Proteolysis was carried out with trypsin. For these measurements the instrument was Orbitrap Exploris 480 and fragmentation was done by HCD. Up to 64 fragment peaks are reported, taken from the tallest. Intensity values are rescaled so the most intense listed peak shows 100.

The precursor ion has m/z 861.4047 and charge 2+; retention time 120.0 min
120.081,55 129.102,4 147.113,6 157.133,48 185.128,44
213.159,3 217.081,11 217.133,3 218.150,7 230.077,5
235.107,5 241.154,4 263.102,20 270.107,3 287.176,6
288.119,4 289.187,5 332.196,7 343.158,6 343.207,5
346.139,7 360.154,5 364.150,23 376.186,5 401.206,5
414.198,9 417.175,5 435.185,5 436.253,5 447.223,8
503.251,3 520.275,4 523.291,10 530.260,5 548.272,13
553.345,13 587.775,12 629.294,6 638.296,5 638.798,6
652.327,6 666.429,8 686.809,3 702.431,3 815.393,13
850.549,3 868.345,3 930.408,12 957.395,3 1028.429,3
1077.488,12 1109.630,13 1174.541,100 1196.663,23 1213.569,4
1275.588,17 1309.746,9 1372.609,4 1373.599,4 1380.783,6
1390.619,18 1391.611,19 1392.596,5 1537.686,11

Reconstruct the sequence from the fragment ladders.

At charge 2+, a precursor m/z of 861.4047 gives a neutral mass of 1720.795 Da.

y ladder from the C-terminus, baseline water + proton = 19.018:
y1 147.113: +128.095 = K
y2 218.150: +71.037 = A
y3 289.187: +71.037 = A
y4 436.253: +147.066 = F
y5 523.291: +87.038 = S
y6 652.327: +129.036 = E
y7 815.393: +163.066 = Y
y9 1077.488: +262.095 = tentatively D + F, or M + M, order unknown
y10 1174.541: +97.053 = P
y11 1275.588: +101.047 = T
y12 1390.619: +115.031 = D
y13 1537.686: +147.067 = F
From the last y ion to the intact peptide (MH+): 184.12 = tentatively A + L/I, order unknown

Starting from a proton (1.007), the b series reads from the N-terminus:
b2 185.128: +184.121 = tentatively A + L/I, order unknown
b3 332.196: +147.068 = F
b4 447.223: +115.027 = D
b5 548.272: +101.049 = T

Reading, N- to C-terminus: <184.121>FDTP<262.095>YESFAAK (unresolved stretches are given as masses).

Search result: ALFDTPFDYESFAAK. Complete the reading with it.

184.121: AL, 184.121 by calculation
262.095: FD, 262.095 by calculation
The peptide's calculated mass is 1720.798 Da.

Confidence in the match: near certain, 99%
Assignments: y1 at 147.113, y2 at 218.150, y3 at 289.187, y4 at 436.253, y5 at 523.291, y6 at 652.327, y7 at 815.393, y9 at 1077.488, y10 at 1174.541, y10²⁺ at 587.775, y11 at 1275.588, y11²⁺ at 638.296, y12 at 1390.619, y13 at 1537.686, b2 at 185.128, b3 at 332.196, b4 at 447.223, b5 at 548.272, y1-H2O at 129.102, y11-H2O²⁺ at 629.294, y12-H2O at 1372.609, y12-NH3 at 1373.599, y12-H2O²⁺ at 686.809, b5-H2O at 530.260, a2 at 157.133, a5 at 520.275, int DT at 217.081, int SF at 235.107, int FD at 263.102, int FDT-H2O at 346.139, int PFD at 360.154, int FDT at 364.150, int LFD at 376.186, int ESFA at 435.185, imm(F) at 120.081, y11²⁺ 13C at 638.798, y12 13C at 1391.611
Another precursor seems to contribute: DGGLALSGSDAILPLPAR/2 at m/z 861.97, with b3 at 230.077, b4 at 343.158, y3 at 343.207, b5 at 414.198, y5 at 553.345, y6 at 666.429, y8 at 850.549, y11 at 1109.630, y12 at 1196.663, y13 at 1309.746, y14 at 1380.783